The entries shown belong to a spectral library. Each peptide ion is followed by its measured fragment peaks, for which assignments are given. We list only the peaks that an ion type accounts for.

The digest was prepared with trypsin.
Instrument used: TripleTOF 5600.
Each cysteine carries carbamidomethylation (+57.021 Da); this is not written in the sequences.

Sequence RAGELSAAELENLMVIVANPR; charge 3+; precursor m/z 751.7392
112.087:6[Imm-R-17] 213.158:3[internal-VI] 255.149:10[y2-17] 272.172:31[y2] 369.190:10[y3-17]
386.211:45[y3] 457.248:33[y4] 556.324:61[y5] 564.286:6[b11^2+] 614.329:5[b6]
621.305:10[b12^2+] 669.403:90[y6] 685.363:16[b7] 743.383:10[b14^2+] 756.390:25[b8]
768.466:84[y7] 783.898:5[b15-18^2+] 885.440:64[b9] 898.983:7[b17^2+] 899.510:100[y8]
934.501:21[b18^2+] 991.536:10[b19^2+] 998.523:15[b10] 1012.617:10[y9] 1109.598:5[y10-17]
1126.629:25[y10] 1241.615:27[b12] 1337.680:3[b13-17] 1354.698:46[b13] 1457.751:3[a14]
1485.739:5[b14] 1584.814:34[b15]
Match confidence: 99%

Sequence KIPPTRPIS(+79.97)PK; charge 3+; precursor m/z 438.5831
129.103:100[y1-18] 225.157:11[b2-17] 226.156:16[y2-18] 244.165:47[y2] 313.184:18[y3-98]
355.209:30[internal-PTR] 452.263:18[internal-PPTR] 523.324:21[y5-98] 537.349:17[b5] 621.303:8[y5]
679.418:7[y6-98] 780.474:30[y7-98] 877.528:41[y8-98] 878.447:4[y7] 958.492:5[y8-17]
974.580:76[y9-98] 975.493:16[y8] 1072.559:58[y9] 1313.742:21[prec]
Match confidence: 98%